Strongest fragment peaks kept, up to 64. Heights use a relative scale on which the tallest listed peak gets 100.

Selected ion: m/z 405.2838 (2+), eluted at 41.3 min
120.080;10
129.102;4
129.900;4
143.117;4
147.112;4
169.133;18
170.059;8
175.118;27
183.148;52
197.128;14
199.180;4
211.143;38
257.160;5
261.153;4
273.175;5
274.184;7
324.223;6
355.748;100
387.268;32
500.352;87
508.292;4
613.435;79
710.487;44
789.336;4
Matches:
  VPLIIVR (0.99)
Elemental formula: C39H72N10O8
Error: -0.5 ppm
Share of listed intensity explained: 90%
Bond coverage: 6 of 6
From protein: Poly(A) RNA polymerase mitochondrial-like central palm domain-containing protein (CELE_F43H9.3, Q20377)
Protein's organism: Caenorhabditis elegans
Assigned peaks:
- 175.118: y1
- 274.184: y2
- 387.268: y3
- 500.352: y4
- 613.435: y5
- 710.487: y6
- 355.748: y6^2
- 197.128: b2
- 257.160: y2-17
- 169.133: a2
- 183.148: int PL-28
- 211.143: int PL
- 324.223: int PLI

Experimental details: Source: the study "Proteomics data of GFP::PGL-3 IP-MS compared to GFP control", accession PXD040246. Sample organism: Caenorhabditis elegans. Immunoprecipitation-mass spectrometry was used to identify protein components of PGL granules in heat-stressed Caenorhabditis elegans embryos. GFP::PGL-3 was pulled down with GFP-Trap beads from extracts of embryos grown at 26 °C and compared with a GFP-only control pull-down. Digestion protease: trypsin. Data were collected with HCD fragmentation on Orbitrap Exploris 480.